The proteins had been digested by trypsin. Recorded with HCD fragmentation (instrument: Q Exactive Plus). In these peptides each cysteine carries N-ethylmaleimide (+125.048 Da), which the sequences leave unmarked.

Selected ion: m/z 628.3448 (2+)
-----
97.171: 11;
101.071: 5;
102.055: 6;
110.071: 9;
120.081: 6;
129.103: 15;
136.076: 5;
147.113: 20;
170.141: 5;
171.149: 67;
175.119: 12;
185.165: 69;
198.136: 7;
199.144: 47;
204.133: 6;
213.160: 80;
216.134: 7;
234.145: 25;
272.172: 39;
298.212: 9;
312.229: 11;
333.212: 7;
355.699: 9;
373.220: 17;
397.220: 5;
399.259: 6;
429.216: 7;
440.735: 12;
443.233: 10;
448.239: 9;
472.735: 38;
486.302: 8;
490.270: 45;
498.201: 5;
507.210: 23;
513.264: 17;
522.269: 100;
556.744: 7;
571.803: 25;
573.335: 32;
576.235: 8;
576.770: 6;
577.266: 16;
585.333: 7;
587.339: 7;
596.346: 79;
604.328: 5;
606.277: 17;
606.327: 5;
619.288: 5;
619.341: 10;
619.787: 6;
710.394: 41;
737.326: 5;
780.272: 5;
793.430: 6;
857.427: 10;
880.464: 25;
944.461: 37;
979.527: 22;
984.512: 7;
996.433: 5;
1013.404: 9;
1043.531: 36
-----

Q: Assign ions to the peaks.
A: [(175.119, "y1"), (272.172, "y2"), (373.220, "y3"), (486.302, "y4"), (573.335, "y5"), (710.394, "y6"), (355.699, "y6²⁺"), (857.427, "y7"), (429.216, "y7²⁺"), (944.461, "y8"), (472.735, "y8²⁺"), (1043.531, "y9"), (522.269, "y9²⁺"), (571.803, "y10²⁺"), (213.160, "b2"), (312.229, "b3"), (399.259, "b4"), (984.512, "b9"), (793.430, "y7-CH4SO"), (397.220, "y7-CH4SO²⁺"), (880.464, "y8-CH4SO"), (440.735, "y8-CH4SO²⁺"), (979.527, "y9-CH4SO"), (490.270, "y9-CH4SO²⁺"), (513.264, "y9-H2O²⁺"), (185.165, "a2"), (596.346, "p-CH4SO²⁺"), (619.341, "p-H2O²⁺"), (171.149, "internal-VV-CO"), (199.144, "internal-VV"), (110.071, "immonium H")]

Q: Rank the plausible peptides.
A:
1. LVVSM[Oxidation]HSLTPR, probability 0.99

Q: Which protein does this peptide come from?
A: UDP-glucose:glycoprotein glucosyltransferase (Uggt, Q09332), residues 104 to 114.

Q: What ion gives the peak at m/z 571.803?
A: The m/z 571.803 peak is y10²⁺, meaning the last 10 residues (VVSMHSLTPR), charge 2+.

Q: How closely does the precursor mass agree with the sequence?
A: Theoretical m/z 628.3450; mass error -0.3 ppm.

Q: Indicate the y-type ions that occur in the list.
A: y1, y2, y3, y4, y5, y6, y7, y8, y9 and y10.